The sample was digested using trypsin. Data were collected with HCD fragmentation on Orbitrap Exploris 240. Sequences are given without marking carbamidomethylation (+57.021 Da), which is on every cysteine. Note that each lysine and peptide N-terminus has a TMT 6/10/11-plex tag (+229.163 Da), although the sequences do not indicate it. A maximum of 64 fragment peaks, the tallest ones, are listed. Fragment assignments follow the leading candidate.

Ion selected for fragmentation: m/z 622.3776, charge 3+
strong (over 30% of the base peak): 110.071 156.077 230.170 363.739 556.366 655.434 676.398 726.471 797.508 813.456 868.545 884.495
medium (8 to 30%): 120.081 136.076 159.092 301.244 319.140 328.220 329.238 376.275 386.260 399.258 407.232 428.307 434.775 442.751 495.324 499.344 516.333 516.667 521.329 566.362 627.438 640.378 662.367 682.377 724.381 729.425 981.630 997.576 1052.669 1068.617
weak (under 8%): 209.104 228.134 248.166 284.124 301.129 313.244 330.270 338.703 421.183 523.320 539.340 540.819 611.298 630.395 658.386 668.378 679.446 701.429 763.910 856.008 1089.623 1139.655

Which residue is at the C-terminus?
H, histidine.

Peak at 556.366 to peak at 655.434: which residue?
Delta = 99.068; match: valine (V) (residue mass 99.068).

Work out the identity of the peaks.
imm H 110.071; intact tag 230.170; b5 655.434; b8 868.545; b6 726.471; b4 556.366; b7 797.508; y1 156.077; y3 676.398; y4 813.456; y5 884.495; y2 319.140; y4(2+) 407.232; imm Y 136.076; int. HK 495.324; b10 1052.669; b9 981.630; b1 329.238; int. AHK 566.362; b2 428.307; y5(2+) 442.751; b3 499.344; int. KY 521.329; y6 997.576; a1 301.244; int. AHKY 729.425; a5 627.438; y7 1068.617; y3-H2O 658.386; y2-H2O 301.129; int. LAHK 679.446; y3(2+) 338.703; y8 1139.655; int. VAG 228.134; int. AH 209.104

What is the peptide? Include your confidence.
VVAGVAAALAHKYH, probability 99%

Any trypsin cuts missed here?
Total missed: 1 (after K12).

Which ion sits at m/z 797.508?
Ion b7 is the peak at m/z 797.508: the first 7 residues (VVAGVAA), charge 1+.

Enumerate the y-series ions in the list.
y1, y2, y3, y4, y5, y6, y7 and y8.